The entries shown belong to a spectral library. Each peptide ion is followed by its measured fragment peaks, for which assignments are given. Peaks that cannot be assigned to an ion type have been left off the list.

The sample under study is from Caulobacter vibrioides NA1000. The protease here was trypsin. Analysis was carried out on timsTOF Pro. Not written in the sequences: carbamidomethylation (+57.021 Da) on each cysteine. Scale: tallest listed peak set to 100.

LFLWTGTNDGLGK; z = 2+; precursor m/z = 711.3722
204.13  4 = y2, 233.16  12 = a2, 261.16  59 = b2
286.14  8 = internal-DGL, 288.14  3 = internal-WT, 300.17  9 = internal-LW
372.19  4 = y8-H2O^2, 374.24  19 = b3, 489.27  15 = y5
524.76  5 = y10^2, 532.33  13 = a4, 560.32  17 = b4
581.30  7 = y11^2, 581.81  8 = y11^2 iso1, 603.31  12 = y6
643.36  6 = b5-H2O, 702.36  4 = precursor-H2O^2, 704.35  4 = y7
761.38  100 = y8, 844.42  5 = y9-H2O, 862.42  93 = y9
1030.50  6 = b9-H2O, 1048.51  94 = b9, 1143.57  16 = y11-H2O
1161.59  10 = y11
Match confidence: 0.99